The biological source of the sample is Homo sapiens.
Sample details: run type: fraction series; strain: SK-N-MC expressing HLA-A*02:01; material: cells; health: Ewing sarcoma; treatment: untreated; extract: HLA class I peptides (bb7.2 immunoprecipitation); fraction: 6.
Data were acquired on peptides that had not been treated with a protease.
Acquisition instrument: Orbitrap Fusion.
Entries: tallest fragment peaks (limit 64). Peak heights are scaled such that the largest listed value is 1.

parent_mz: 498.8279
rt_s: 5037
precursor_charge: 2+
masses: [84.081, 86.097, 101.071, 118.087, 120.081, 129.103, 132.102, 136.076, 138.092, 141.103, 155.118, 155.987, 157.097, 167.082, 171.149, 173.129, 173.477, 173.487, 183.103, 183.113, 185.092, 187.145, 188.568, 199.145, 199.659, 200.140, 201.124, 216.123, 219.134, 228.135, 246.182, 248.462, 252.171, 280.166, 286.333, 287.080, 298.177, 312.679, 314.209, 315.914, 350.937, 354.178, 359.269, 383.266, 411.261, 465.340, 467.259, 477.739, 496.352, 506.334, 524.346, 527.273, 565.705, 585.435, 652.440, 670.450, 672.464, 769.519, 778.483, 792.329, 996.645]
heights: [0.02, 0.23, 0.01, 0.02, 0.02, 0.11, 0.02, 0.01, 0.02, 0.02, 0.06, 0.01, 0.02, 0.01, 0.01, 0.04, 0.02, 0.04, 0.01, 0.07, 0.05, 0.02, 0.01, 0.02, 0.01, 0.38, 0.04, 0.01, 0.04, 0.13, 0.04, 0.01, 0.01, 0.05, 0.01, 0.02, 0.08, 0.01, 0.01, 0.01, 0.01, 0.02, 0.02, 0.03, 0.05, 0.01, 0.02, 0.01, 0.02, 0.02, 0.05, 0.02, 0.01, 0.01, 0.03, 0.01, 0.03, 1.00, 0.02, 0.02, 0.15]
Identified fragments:
118.087,y1 +V
246.182,y2 +K
359.269,y3 +L
585.435,y5 +IL
672.464,y6 +S
769.519,y7 +P
228.135,b2 +NL
200.140,a2
996.645,prec
157.097,internal PS-CO
167.082,internal PS-H2O
173.129,internal SI-CO
183.113,internal SI-H2O
185.092,internal PS
201.124,internal SI
280.166,internal LPS-H2O
298.177,internal LPS
314.209,internal SIL
411.261,internal LPSI
524.346,internal PSILL
652.440,internal PSILLK
84.081,imm. K-NH3
86.097,imm. L/I
Assignment: NLPSILLKV, 0.99
Elemental formula: C47H85N11O12
Theoretical neutral mass: 995.6379 Da
Error: +3.3 ppm
Cleavages seen: 6 of 8
Source protein: Small subunit processome component 20 homolog (UTP20, O75691)
Residues: 1842-1850
Taxon: Homo sapiens
Precursor neutral mass: 995.641 Da
Residues the ladder does not order: N1-L2